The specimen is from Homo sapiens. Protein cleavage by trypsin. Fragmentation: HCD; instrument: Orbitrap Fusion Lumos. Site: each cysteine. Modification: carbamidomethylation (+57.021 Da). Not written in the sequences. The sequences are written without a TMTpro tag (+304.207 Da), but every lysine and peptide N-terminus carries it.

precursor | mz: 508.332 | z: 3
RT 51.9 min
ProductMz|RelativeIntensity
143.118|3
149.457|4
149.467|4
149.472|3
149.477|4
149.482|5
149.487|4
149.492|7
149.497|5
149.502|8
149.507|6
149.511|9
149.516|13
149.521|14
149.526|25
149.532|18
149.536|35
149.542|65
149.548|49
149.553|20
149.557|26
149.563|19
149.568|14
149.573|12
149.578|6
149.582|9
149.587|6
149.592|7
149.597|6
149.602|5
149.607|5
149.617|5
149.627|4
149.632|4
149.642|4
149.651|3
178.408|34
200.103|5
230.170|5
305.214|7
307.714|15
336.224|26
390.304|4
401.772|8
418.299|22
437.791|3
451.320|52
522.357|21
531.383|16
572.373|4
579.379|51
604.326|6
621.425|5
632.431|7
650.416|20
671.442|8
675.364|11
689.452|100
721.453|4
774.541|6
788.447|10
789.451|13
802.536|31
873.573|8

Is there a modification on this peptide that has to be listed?
No modifications to list.

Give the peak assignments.
mz,ion
689.452,b4
451.320,y1
579.379,y3
802.536,b5
418.299,b1
522.357,y2
650.416,y4
531.383,b2
873.573,b6
671.442,b4-H2O
305.214,tag ion
632.431,b3
774.541,a5
200.103,internal AAG
721.453,y5
390.304,a1

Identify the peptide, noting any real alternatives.
LITGLAAGAK (near certain, 99%)

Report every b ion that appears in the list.
b1, b2, b3, b4, b5 and b6.

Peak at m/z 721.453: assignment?
At m/z 721.453 the ion is y5, which denotes the last 5 residues (AAGAK), charge 1+.

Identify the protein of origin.
Carbamoyl-phosphate synthase [ammonia], mitochondrial (CPS1, P31327), residues 298 to 307.